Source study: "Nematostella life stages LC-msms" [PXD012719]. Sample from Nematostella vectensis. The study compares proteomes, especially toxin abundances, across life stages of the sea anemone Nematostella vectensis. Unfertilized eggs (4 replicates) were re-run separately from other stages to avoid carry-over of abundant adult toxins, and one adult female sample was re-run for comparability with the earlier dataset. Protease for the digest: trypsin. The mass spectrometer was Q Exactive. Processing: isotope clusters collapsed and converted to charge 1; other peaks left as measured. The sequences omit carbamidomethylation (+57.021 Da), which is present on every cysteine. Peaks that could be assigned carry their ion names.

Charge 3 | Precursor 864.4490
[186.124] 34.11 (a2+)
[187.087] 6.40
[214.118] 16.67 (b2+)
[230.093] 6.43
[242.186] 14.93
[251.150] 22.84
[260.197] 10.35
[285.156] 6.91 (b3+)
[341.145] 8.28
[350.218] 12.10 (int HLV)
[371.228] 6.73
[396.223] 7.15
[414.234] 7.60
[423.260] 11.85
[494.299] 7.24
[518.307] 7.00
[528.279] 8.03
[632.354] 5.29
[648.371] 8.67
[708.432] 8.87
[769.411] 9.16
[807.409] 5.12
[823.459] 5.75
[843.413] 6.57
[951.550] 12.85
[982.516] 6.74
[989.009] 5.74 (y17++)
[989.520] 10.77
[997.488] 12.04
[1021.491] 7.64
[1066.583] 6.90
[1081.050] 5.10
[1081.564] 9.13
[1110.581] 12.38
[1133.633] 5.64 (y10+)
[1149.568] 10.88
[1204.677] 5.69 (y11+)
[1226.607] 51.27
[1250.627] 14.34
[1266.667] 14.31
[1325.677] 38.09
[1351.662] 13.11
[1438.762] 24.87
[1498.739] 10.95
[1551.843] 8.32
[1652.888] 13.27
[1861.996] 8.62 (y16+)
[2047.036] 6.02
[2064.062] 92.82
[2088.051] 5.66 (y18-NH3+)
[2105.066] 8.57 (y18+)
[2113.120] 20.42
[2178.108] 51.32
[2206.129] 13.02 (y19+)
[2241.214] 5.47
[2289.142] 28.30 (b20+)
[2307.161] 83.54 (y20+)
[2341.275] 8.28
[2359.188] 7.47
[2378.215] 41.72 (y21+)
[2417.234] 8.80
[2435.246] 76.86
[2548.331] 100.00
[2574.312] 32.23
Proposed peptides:
1) NVATTQDYYFALAHTVKDHLVGK, high, 90%
Modifications: none; Elemental formula: C118H179N31O35; Mass error: +2.8 ppm; Share of listed intensity explained: 24%; Protein match: Alpha-1,4 glucan phosphorylase (NEMVEDRAFT_v1g246875, A7SR65); Residues: 46-68; Protein's organism: Nematostella vectensis; Residues the ladder does not order: N1-V2, Y8-L12, H14-L20, V21-K23